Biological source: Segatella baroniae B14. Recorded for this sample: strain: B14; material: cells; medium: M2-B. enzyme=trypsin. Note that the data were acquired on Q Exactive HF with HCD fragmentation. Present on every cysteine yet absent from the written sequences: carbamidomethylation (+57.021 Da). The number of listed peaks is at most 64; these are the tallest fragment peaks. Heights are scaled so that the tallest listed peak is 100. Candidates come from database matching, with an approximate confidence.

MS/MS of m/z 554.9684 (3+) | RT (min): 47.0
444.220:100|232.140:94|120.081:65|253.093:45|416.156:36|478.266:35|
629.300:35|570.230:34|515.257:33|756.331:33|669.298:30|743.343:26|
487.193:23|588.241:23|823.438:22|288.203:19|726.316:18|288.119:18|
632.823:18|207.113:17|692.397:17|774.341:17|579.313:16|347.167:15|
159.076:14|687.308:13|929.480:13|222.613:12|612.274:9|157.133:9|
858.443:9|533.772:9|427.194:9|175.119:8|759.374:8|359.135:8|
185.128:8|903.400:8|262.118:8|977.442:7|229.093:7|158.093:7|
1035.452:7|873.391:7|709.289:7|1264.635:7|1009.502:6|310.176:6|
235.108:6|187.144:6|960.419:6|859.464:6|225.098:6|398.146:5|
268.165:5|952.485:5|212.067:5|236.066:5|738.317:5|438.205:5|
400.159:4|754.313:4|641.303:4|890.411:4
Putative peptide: IATIPTHAVNQNDIR [90%]
Elemental formula: C71H119N23O23
Precursor mass error: -0.9 ppm
Bond coverage: 8 of 14
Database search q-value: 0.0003
From protein: Gylcosyl hydrolase 115 C-terminal domain-containing protein (PBR_1604, D8DVJ8)
Location: 740-754
Protein's organism: Segatella baroniae
Ions assigned:
157.133: a(2)
158.093: y(1)-NH3
175.119: y(1)
185.128: b(2)
268.165: b(3)-H2O
288.203: y(2)
533.772: y(9) 2+
632.823: y(11) 2+
759.374: y(6)
858.443: y(7)
929.480: y(8)
1264.635: y(11)